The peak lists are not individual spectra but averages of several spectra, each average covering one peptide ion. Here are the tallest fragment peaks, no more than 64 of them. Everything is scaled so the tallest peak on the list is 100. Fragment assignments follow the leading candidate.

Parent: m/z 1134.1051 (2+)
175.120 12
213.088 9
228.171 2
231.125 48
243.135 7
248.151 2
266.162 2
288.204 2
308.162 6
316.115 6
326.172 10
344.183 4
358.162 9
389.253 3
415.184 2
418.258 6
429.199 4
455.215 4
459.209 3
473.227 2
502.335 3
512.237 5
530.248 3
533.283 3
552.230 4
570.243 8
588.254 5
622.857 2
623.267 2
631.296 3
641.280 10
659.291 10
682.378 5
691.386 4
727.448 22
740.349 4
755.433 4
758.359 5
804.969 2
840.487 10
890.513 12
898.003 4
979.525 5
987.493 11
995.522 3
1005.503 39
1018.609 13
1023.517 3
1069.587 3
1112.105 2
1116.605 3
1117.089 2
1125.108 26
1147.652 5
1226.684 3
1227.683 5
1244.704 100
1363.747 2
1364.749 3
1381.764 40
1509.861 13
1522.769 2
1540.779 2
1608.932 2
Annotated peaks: 175.120 [y1], 288.204 [y2], 389.253 [y3], 502.335 [y4], 727.448 [y6], 890.513 [y7], 1018.609 [y8], 1147.652 [y9], 1244.704 [y10], 622.857 [y10^2], 1381.764 [y11], 691.386 [y11^2], 1509.861 [y12], 755.433 [y12^2], 1608.932 [y13], 804.969 [y13^2], 840.487 [y14^2], 898.003 [y15^2], 1069.587 [y18^2], 344.183 [b3], 473.227 [b4], 588.254 [b5], 659.291 [b6], 758.359 [b7], 1023.517 [b9], 1540.779 [b13], 1226.684 [y10-H2O], 1227.683 [y10-NH3], 1363.747 [y11-H2O], 1364.749 [y11-NH3], 682.378 [y11-H2O^2], 213.088 [b2-H2O], 326.172 [b3-H2O], 455.215 [b4-H2O], 570.243 [b5-H2O], 641.280 [b6-H2O], 740.349 [b7-H2O], 1005.503 [b9-H2O], 1522.769 [b13-H2O], 631.296 [a6], 995.522 [a9], 1125.108 [precursor-H2O^2], 228.171 [VK internal], 243.135 [LE internal], 266.162 [KH internal], 316.115 [EDA internal], 358.162 [LED internal], 415.184 [EDAV internal], 429.199 [LEDA internal], 459.209 [TLED internal]
Plausible peptides:
  ETLEDAVKHPEKYPQLTIR (near certain)
Modified residues: none; Chemical formula: C101H163N27O32; Bonds covered: 16 of 18; Protein's organism: Escherichia coli; Order taken from the database: T2-L3, P14-Q15

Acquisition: Origin (species): Escherichia coli. Fragmentation | HCD.